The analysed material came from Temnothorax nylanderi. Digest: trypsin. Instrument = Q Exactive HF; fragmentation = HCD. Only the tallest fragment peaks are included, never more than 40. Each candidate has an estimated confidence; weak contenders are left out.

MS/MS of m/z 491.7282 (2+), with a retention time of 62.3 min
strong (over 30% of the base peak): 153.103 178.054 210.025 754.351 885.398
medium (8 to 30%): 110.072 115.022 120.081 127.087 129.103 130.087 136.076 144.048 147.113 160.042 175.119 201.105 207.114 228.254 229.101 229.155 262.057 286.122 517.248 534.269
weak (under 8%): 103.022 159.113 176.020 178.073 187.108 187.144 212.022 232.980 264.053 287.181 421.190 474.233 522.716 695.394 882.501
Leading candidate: PMGYPFDR - near certain, 99%
Modified residues: none; Elemental formula: C45H63N11O12S; Theoretical neutral mass: 981.4378 Da; Explained intensity: 37%; Bonds covered: 5 of 7; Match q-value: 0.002; Neutral mass: 981.442 Da; Order not shown by the fragments: P5-D7
Labelled peaks: 120.081 imm. F, 136.076 imm. Y, 175.119 y1, 201.105 a2, 229.101 b2, 286.122 b3, 517.248 y4-NH3, 534.269 y4, 754.351 y6, 885.398 y7